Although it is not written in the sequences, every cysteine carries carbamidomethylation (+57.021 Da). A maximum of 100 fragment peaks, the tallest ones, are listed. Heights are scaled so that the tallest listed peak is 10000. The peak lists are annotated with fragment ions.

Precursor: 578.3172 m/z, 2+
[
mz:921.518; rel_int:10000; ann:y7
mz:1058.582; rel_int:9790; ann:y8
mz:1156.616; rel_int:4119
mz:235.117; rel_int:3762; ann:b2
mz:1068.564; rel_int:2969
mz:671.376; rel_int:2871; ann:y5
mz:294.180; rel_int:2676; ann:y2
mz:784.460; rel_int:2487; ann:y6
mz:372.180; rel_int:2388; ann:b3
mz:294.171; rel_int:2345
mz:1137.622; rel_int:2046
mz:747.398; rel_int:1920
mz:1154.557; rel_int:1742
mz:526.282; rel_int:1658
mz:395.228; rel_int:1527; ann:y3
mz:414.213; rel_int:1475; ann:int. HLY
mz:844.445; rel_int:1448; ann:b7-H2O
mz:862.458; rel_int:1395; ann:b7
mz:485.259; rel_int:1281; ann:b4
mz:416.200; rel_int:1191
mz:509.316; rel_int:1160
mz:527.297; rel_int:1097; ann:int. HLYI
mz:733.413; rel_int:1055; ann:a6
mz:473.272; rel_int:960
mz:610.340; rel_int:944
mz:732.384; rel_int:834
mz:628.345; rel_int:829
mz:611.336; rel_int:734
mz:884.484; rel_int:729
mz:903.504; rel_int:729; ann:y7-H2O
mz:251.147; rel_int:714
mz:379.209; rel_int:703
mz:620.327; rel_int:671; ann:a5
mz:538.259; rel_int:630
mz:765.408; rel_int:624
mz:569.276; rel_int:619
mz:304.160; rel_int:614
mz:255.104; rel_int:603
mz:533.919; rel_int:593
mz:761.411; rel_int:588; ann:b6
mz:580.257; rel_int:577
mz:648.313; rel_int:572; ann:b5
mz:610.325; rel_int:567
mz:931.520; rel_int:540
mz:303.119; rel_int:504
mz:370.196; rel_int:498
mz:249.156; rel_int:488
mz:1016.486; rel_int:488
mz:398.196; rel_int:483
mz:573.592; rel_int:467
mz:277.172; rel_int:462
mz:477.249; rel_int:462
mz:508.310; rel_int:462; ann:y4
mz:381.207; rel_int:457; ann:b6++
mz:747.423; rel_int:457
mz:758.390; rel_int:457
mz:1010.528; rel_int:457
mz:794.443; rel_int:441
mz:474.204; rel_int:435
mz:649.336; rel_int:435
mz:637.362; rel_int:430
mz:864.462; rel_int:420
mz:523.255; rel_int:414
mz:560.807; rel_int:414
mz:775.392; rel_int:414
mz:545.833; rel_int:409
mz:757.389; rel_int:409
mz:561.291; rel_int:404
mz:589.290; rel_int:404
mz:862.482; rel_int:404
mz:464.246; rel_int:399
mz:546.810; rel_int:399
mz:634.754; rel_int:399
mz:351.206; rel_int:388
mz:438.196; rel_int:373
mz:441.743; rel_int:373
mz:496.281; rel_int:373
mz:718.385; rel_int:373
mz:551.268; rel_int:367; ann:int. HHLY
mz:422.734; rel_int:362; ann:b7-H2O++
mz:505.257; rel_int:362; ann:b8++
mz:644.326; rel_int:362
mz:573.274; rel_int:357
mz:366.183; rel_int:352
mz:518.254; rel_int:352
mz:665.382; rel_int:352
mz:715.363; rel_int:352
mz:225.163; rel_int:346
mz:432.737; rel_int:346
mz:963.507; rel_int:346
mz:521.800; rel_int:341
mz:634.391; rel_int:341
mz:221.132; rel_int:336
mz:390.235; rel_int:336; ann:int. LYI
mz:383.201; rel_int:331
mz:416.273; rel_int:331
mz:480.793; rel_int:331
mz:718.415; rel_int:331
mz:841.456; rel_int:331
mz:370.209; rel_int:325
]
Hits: {"PHHLYITFK": "almost certain, 99%"}
Modifications: none
Formula: C57H82N14O12
Error: -3.3 ppm
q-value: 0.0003
From protein: Adapter for ClpXP proteolysis of tmRNA-tagged proteins SspB (sspB, A0A0H3C8F2)
Location: 41-49
Measured neutral mass: 1154.620 Da
Residues whose order the peaks leave open: none

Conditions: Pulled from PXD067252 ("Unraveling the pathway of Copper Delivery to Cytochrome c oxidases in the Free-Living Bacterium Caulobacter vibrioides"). Source species: Caulobacter vibrioides NA1000. Experimental condition: strain: NA1000; material: whole cells. The digesting enzyme was trypsin. The measurements were made on timsTOF Pro.